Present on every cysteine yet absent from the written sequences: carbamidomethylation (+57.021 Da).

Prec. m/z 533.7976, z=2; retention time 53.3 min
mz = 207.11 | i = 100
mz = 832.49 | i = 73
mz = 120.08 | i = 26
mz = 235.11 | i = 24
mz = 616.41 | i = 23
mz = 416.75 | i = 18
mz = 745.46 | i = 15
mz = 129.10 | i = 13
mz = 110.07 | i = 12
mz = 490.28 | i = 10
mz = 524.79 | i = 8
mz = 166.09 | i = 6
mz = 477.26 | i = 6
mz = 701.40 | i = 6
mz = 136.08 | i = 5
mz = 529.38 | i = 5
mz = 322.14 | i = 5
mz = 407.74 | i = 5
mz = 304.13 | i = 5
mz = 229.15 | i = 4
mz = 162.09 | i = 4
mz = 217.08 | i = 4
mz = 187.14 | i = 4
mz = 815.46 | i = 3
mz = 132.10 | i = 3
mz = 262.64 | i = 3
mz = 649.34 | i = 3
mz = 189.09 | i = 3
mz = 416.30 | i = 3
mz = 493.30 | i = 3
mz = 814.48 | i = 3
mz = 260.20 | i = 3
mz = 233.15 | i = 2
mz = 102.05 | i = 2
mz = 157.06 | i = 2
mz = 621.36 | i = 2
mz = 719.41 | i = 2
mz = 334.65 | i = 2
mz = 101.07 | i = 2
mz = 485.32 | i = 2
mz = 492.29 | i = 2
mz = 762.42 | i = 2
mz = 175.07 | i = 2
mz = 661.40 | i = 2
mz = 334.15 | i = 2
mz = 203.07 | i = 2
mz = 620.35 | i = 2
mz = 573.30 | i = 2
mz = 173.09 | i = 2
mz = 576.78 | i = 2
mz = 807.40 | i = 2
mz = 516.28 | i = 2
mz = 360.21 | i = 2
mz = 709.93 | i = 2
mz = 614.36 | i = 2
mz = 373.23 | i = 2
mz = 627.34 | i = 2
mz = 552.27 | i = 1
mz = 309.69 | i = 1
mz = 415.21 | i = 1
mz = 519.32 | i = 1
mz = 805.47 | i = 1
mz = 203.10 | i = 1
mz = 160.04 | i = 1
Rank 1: SFSESLRKL
How sure: 99%
Mods: none; Chemical formula: C47H79N13O15; Monoisotopic mass: 1065.5819 Da; Error: -1.1 ppm; Explained intensity: 74%; Precursor neutral mass: 1065.581 Da; Residues the ladder does not order: none
Peak labels: 132.10 is y1; 260.20 is y2; 416.30 is y3; 529.38 is y4; 616.41 is y5; 745.46 is y6; 373.23 is y6²⁺; 832.49 is y7; 416.75 is y7²⁺; 490.28 is y8²⁺; 235.11 is b2; 322.14 is b3; 807.40 is b7; 814.48 is y7-H2O; 815.46 is y7-NH3; 407.74 is y7-H2O²⁺; 304.13 is b3-H2O; 207.11 is a2; 524.79 is prec-H2O²⁺; 189.09 is internal SE-CO; 217.08 is internal SE; 485.32 is internal SLRK; 102.05 is immonium E; 120.08 is immonium F

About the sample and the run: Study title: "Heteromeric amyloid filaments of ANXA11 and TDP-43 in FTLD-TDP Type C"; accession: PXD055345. Taxon: Homo sapiens. Digestion was done with chymotrypsin. Recorded with HCD fragmentation (instrument: Q Exactive Plus).